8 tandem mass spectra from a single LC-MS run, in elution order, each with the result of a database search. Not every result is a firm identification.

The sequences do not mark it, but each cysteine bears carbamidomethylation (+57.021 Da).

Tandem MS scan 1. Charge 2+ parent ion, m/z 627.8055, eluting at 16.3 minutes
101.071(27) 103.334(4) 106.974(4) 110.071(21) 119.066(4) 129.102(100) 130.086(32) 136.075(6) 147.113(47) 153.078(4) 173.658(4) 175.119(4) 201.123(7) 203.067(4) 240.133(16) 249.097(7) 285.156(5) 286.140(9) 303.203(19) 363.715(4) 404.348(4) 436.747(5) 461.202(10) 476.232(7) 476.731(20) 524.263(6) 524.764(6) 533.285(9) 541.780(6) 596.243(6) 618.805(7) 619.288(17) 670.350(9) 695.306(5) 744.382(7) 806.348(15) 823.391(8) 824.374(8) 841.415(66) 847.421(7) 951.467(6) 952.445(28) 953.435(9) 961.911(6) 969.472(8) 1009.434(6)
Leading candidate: GDLQGNHTEGVK
Conf.: confident, 99%
Share of listed intensity explained: 73% | Bonds covered: 7 of 11
Marked peaks: y1-H2O = 129.102, y8 = 841.415, y1 = 147.113, y1-NH3 = 130.086, y9-NH3 = 952.445, imm. Q = 101.071, imm. H = 110.071, y9-NH3++ = 476.731, y3 = 303.203, precursor-NH3++ = 619.288, b8-NH3 = 806.348, y6 = 670.350, b3 = 286.140, y9 = 969.472, precursor-H2O++ = 618.805, y9-H2O++ = 476.232, y10++ = 541.780, y9-H2O = 951.467, b10 = 1009.434

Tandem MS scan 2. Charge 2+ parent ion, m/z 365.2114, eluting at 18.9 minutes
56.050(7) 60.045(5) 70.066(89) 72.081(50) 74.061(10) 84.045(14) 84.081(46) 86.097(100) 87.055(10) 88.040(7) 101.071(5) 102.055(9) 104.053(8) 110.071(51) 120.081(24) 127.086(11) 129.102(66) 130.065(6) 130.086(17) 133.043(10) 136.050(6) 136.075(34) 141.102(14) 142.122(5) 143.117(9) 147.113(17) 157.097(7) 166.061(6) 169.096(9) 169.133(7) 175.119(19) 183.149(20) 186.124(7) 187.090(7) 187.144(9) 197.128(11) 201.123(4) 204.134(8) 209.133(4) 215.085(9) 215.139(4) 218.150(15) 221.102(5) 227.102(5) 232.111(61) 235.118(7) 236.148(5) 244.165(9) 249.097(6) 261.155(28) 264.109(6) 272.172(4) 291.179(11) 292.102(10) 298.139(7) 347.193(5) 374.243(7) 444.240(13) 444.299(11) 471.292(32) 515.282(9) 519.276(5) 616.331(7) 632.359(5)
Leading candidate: ITAPEAK
Conf.: fairly confident, 90%
Share of listed intensity explained: 44% | Bonds covered: 6 of 6
Marked peaks: imm. L/I = 86.097, imm. P = 70.066, y1-H2O = 129.102, imm. K-NH3 = 84.081, y1 = 147.113, y1-NH3 = 130.086, y2 = 218.150, imm. E-H2O = 84.045, y4 = 444.240, b2-H2O = 197.128, imm. T = 74.061, y5 = 515.282, a2 = 187.144, imm. E = 102.055, y6 = 616.331, internal APE = 298.139, y3 = 347.193, y2-NH3 = 201.123, b2 = 215.139

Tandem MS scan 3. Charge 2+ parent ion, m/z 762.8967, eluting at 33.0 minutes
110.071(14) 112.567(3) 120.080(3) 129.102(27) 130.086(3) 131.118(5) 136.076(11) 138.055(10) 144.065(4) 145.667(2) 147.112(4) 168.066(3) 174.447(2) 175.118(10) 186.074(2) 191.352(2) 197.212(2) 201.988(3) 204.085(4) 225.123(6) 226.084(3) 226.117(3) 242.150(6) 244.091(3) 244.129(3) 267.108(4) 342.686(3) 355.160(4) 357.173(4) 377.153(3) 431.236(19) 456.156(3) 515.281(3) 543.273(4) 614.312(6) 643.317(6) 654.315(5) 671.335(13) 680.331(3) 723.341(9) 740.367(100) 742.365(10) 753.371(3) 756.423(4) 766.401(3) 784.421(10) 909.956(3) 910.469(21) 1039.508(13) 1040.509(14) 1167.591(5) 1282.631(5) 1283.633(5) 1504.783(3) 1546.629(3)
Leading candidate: unknown

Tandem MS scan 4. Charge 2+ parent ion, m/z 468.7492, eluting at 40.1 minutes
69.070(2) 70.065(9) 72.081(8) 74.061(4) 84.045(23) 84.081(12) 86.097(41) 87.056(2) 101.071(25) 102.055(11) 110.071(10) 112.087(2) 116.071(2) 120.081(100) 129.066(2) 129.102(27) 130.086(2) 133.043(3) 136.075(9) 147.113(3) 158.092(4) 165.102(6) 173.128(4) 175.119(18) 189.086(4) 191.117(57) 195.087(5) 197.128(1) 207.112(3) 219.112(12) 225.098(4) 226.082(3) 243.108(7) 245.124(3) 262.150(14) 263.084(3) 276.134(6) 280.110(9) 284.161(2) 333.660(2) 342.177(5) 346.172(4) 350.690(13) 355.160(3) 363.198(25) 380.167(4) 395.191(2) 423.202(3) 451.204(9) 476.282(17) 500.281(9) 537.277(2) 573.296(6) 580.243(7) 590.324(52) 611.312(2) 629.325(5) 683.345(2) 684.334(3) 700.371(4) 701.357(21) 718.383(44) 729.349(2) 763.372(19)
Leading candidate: not identified

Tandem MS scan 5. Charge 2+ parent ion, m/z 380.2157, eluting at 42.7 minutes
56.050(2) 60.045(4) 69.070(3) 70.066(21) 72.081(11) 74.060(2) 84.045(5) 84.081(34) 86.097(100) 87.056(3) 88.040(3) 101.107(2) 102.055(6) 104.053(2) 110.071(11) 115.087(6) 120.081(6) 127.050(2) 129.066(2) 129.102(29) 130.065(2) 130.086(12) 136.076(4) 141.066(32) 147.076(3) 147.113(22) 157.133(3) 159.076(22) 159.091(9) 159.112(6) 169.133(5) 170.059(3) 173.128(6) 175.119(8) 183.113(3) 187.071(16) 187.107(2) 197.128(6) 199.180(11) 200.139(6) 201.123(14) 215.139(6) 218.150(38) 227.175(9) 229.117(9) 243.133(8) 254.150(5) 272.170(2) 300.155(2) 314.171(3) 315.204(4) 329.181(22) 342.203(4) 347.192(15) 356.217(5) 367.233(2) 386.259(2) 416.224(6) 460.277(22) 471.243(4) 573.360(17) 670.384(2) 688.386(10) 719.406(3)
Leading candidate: ADLLEAK
Conf.: fairly confident, 95%
Share of listed intensity explained: 70% | Bonds covered: 6 of 6
Marked peaks: imm. L/I = 86.097, y2 = 218.150, imm. K-NH3 = 84.081, y1-H2O = 129.102, a2 = 159.076, y1 = 147.113, y3-H2O = 329.181, y4 = 460.277, y5 = 573.360, b2 = 187.071, y3 = 347.192, y2-NH3 = 201.123, y1-NH3 = 130.086, internal LL-CO = 199.180, y6 = 688.386, internal LL = 227.175, internal DL = 229.117, internal LE = 243.133, internal LE-CO = 215.139, imm. E = 102.055, y2-H2O = 200.139, internal LLE = 356.217, imm. E-H2O = 84.045, internal DLL = 342.203, internal DLLE = 471.243, imm. D = 88.040, internal LEA = 314.171, imm. K = 101.107, b3 = 300.155

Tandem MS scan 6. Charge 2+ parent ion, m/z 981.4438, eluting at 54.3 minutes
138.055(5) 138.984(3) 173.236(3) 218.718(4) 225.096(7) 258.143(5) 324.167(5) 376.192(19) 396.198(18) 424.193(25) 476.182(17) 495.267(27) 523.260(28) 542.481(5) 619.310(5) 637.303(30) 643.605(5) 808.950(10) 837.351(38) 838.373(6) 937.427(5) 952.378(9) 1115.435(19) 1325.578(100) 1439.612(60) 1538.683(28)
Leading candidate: GTYHYMSTRNNNFSNR
Conf.: tentative, 40%
Other possibilities: something else (tentative, 60%)
Marked peaks: b11 = 1325.578, b12 = 1439.612, b14++ = 837.351, y5 = 637.303, y4 = 523.260, y3 = 376.192

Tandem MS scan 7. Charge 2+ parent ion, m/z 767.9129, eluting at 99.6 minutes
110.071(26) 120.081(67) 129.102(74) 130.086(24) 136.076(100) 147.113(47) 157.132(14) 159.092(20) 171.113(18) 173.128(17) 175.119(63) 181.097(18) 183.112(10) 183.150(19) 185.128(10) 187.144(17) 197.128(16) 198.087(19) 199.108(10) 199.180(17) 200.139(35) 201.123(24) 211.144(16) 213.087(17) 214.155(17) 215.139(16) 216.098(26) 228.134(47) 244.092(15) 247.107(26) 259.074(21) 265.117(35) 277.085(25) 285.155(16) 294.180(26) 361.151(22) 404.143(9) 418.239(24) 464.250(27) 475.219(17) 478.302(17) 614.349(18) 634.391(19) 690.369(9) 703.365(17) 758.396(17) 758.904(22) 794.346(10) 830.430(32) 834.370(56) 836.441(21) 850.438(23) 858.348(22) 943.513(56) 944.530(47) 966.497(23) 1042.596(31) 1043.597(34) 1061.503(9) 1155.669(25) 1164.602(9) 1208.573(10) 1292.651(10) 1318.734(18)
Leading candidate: no reliable match

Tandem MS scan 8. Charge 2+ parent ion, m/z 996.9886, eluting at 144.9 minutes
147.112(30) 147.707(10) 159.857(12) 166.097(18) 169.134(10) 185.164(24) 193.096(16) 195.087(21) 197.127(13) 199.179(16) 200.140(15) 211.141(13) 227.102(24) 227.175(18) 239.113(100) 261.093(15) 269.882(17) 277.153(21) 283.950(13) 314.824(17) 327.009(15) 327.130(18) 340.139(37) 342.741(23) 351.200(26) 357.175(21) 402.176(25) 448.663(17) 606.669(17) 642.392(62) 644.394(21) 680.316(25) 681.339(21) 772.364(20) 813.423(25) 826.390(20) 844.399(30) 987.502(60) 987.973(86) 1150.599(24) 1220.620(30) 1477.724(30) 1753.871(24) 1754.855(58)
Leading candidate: no peptide assigned

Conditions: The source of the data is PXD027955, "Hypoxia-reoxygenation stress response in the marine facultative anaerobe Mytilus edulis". Source species: Mytilus edulis. Conditions of this sample: material: digestive gland mitochondria; extract: phosphoprotein enrichment; treatment: hypoxia-reoxygenation (10 min anoxia, 15 min reoxygenation). For digestion, trypsin was used. Acquired on Q Exactive.